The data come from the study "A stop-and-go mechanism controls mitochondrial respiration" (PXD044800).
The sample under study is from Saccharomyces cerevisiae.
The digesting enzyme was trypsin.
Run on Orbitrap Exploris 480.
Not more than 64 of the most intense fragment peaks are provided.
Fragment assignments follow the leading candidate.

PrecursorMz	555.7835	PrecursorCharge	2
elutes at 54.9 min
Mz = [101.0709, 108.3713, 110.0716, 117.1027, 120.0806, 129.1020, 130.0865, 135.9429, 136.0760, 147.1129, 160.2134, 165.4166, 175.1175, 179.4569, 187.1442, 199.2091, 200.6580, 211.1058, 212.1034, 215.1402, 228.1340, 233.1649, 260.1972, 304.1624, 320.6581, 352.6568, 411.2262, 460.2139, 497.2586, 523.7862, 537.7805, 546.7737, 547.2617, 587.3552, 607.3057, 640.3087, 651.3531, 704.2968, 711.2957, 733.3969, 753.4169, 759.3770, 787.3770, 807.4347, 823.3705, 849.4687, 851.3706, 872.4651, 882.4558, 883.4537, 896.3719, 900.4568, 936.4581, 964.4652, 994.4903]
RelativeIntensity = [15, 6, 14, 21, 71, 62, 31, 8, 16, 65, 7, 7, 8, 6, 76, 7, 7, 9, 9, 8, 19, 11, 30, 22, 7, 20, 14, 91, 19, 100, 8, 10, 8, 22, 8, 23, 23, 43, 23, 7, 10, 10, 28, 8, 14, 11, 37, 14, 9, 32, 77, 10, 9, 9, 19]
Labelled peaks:
mz,ion
120.0806,imm. F
129.1020,y1-H2O
130.0865,y1-NH3
147.1129,y1
260.1972,y2
352.6568,b6 2+
460.2139,b4
523.7862,prec-CH4SO 2+
546.7737,prec-H2O 2+
587.3552,y5-CH4SO
640.3087,b6-CH4SO
651.3531,y5
704.2968,b6
787.3770,b7-CH4SO
851.3706,b7
900.4568,b8-CH4SO
936.4581,a8
964.4652,b8
Peptide: SRTDPM(ox)FLK - 95%
Cleavages seen: 4 of 8 | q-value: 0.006 | Neutral mass: 1109.552 Da | Residues whose order the peaks leave open: S1-D4, P5-M6